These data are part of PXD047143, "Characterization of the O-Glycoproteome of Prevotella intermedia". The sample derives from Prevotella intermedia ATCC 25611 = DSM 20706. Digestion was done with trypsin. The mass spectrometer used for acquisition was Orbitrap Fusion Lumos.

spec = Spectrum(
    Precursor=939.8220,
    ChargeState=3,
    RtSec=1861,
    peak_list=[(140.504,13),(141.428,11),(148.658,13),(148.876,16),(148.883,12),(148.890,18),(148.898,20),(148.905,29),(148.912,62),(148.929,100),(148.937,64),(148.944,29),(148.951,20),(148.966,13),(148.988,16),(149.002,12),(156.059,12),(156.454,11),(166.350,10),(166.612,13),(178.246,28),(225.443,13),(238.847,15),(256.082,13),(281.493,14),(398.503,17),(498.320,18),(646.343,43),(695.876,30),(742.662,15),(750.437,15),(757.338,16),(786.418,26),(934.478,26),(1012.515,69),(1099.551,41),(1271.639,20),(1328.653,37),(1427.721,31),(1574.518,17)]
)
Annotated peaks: 786.42 is y(8) | 1012.52 is y(10) | 1099.55 is y(11) | 1271.64 is y(13) | 1328.65 is y(14) | 1427.72 is y(15) | 646.34 is b(13)++ | 695.88 is b(14)++
Call: AALDNVKAGSHVQVVGTASPEGGAALNQR
Chance of being right: 90%
Modifications: none; Elemental formula: C118H197N39O41; Monoisotopic mass: 2816.4529 Da; Precursor mass error: -3.1 ppm; Cleavages seen: 7 of 28; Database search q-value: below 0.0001